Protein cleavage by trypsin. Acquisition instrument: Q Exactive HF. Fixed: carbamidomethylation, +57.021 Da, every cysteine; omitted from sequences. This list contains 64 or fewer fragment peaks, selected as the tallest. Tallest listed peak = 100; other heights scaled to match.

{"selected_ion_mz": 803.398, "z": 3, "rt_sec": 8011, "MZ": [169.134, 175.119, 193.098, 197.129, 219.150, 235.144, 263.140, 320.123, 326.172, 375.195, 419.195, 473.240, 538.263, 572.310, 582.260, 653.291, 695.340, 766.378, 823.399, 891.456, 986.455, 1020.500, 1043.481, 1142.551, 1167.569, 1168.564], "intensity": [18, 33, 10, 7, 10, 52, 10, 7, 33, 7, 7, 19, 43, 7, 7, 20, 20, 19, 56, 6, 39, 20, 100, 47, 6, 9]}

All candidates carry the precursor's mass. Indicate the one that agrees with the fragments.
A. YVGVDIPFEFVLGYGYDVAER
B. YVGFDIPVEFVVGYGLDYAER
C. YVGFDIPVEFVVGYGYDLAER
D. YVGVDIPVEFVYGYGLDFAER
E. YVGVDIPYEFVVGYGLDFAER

Answer: B

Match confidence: confident
Peak labels: 175.119 (y_1 +R), 375.195 (y_3 +AE), 538.263 (y_4 +Y), 653.291 (y_5 +D), 766.378 (y_6 +L), 823.399 (y_7 +G), 986.455 (y_8 +Y), 1043.481 (y_9 +G), 1142.551 (y_10 +V), 263.140 (b_2 +YV), 582.260 (b_5 +GFD), 695.340 (b_6 +I), 891.456 (b_8 +PV), 1020.500 (b_9 +E), 1167.569 (b_10 +F), 235.144 (a_2), 169.134 (int(PV-CO)), 197.129 (int(PV)), 320.123 (int(GFD)), 326.172 (int(DIP)), 419.195 (int(VGFD)), 473.240 (int(FDIP)), 572.310 (int(PVEFV))